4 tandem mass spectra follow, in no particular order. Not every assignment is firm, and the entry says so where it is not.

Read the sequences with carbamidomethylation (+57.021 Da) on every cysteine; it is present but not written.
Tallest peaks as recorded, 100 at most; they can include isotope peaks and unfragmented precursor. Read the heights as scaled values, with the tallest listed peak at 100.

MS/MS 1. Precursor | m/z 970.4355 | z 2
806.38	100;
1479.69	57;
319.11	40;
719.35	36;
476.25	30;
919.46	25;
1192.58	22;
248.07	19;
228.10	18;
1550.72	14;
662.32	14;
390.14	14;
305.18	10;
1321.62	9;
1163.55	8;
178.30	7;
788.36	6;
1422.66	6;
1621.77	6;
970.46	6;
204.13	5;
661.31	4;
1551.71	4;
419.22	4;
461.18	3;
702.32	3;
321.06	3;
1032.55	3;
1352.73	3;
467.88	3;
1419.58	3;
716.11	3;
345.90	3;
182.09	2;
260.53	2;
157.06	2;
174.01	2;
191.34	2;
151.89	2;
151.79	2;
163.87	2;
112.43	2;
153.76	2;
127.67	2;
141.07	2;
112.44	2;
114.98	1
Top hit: unidentified

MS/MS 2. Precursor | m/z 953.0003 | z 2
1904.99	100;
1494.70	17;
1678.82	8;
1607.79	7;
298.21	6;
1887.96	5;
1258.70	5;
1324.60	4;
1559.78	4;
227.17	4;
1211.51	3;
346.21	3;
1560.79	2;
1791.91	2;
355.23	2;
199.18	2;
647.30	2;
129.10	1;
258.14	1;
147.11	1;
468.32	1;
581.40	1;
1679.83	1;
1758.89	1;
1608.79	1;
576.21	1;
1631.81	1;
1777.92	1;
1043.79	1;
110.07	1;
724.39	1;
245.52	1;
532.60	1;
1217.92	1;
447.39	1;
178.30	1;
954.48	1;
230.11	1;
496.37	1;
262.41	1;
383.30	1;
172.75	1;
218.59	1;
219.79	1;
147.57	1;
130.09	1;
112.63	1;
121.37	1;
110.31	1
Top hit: ILAIGLINEALDEGDAQK with a sodium ion in place of a proton (+21.982 Da); the site is not settled
Confidence: 0.90
Other possibilities: none found
Ions assigned: 147.11 [y1], 346.21 [y3], 647.30 [y6], 1211.51 [y11], 1324.60 [y12], 1494.70 [y14], 1607.79 [y15], 1678.82 [y16], 1791.91 [y17], 227.17 [b2], 298.21 [b3], 468.32 [b5], 581.40 [b6], 1258.70 [b12], 1559.78 [b15], 1758.89 [b17], 129.10 [y1-H2O], 130.09 [y1-NH3], 258.14 [y2-NH3], 199.18 [a2], 1904.99 [prec], 355.23 [int LAIG], 1560.79 [b15 isotope], 1608.79 [y15 isotope], 1679.83 [y16 isotope]

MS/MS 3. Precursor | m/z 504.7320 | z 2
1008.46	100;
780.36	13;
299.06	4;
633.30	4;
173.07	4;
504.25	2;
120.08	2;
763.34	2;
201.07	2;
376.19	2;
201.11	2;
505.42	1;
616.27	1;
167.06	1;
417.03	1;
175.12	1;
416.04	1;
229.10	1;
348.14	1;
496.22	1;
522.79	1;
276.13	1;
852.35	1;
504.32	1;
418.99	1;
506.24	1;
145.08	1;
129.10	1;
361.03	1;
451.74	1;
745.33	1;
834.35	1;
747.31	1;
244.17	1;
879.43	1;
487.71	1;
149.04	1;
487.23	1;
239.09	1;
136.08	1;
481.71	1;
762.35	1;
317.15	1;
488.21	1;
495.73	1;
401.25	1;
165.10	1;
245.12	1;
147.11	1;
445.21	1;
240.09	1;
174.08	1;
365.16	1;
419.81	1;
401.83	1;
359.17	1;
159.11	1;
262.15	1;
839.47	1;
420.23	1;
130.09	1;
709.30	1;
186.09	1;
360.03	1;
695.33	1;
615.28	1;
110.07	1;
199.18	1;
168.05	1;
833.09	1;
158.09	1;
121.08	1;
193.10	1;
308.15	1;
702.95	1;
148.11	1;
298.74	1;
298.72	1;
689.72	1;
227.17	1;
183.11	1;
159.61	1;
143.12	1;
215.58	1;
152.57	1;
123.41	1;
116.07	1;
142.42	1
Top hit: not identified

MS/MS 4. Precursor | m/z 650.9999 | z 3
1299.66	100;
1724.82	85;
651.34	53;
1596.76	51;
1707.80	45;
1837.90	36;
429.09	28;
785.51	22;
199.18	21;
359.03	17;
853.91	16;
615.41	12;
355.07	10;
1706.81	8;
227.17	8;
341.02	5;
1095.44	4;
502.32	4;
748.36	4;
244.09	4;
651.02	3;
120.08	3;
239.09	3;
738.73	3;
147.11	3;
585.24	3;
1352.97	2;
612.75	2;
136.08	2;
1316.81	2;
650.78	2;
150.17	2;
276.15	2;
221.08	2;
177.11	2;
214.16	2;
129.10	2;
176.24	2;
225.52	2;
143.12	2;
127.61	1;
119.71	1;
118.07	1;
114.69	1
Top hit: LLQTDDEEEAGLLELLK plus a sodium ion in place of a proton (+21.982 Da), site not determined
Confidence: 0.90
Other possibilities: none found
Ions assigned: 147.11 [y1], 502.32 [y4], 615.41 [y5], 785.51 [y7], 748.36 [y13^2+], 1596.76 [y14], 1724.82 [y15], 1837.90 [y16], 227.17 [b2], 1095.44 [b9], 129.10 [y1-H2O], 1706.81 [y15-H2O], 1707.80 [y15-NH3], 853.91 [y15-H2O^2+], 199.18 [a2]

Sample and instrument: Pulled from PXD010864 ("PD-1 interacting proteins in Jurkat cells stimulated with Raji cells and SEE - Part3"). The origin of the sample is Homo sapiens. enzyme=trypsin. Note that the instrument was Orbitrap Fusion Lumos. The peak lists were processed by MaxQuant, which moves fragments of known charge to their 1+ m/z.